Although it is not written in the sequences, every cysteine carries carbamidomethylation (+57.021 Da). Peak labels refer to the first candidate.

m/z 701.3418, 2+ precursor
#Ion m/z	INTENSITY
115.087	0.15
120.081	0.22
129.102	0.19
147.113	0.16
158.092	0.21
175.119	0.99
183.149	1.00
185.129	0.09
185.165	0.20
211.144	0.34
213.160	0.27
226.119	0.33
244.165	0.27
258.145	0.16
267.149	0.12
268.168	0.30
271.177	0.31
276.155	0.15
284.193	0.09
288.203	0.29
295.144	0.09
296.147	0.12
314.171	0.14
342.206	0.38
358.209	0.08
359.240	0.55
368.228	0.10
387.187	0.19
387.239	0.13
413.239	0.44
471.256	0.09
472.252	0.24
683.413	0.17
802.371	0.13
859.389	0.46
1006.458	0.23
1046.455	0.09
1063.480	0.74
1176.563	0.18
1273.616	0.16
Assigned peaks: y1 (147.113); y2 (244.165); y3 (358.209); y4 (472.252); y7 (802.371); y8 (859.389); y9 (1006.458); y10 (1063.480); y11 (1176.563); y12 (1273.616); b3 (226.119); y1-H2O (129.102); y10-NH3 (1046.455); internal PLG (268.168); imm(F) (120.081)
Matches:
  GAPLGFGSQDNNPK: secure
Share of listed intensity explained: 36% | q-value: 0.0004 | Observed mass: 1400.669 Da | Residues whose order the peaks leave open: G1-A2, S8-D10

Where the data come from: Organisms in this study: Spodoptera frugiperda and Trichoplusia ni. Digestion enzyme: trypsin. Fragment m/z values are singly charged equivalents where a charge could be assigned, and as recorded otherwise.